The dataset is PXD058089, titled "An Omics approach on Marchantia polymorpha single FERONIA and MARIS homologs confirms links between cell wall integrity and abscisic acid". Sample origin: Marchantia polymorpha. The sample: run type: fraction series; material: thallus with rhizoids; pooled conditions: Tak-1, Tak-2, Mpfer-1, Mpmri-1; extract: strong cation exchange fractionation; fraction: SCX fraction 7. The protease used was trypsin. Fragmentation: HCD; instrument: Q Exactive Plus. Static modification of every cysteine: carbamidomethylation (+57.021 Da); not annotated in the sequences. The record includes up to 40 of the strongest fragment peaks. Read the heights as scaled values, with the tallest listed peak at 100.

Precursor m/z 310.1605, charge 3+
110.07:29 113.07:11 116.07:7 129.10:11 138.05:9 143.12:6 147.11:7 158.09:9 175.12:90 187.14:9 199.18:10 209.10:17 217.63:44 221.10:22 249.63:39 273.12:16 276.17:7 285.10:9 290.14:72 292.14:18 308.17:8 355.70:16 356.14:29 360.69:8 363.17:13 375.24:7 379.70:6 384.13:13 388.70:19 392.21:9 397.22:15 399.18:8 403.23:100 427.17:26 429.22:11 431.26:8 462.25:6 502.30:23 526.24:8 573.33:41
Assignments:
* 175.12 = y(1)+ +R
* 290.14 = y(2)+ +D
* 403.23 = y(3)+ +I
* 502.30 = y(4)+ +V
* 573.33 = y(5)+ +A
* 355.70 = y(6)++ +H
* 429.22 = y(7)++ +M[Oxidation]
* 356.14 = b(3)+ +AM[Oxidation]H
* 427.17 = b(4)+ +A
* 526.24 = b(5)+ +V
* 158.09 = y(1)-NH3+
* 273.12 = y(2)-NH3+
* 397.22 = y(7)-CH4SO++
* 292.14 = b(3)-CH4SO+
* 363.17 = b(4)-CH4SO+
* 462.25 = b(5)-CH4SO+
* 399.18 = a(4)+
* 209.10 = internal-HA
* 285.10 = internal-M[Oxidation]H
* 308.17 = internal-HAV
* 110.07 = imm(H)
Sequences that fit:
#1 AM[Oxidation]HAVIDR, 0.99
Molecular formula: C38H65N13O12S
Matched intensity: 69%
Source protein: Ribulose bisphosphate carboxylase large chain (rbcL, P06292)
Residues: 296-303
Taxon: Marchantia polymorpha
Residues whose order the peaks leave open: none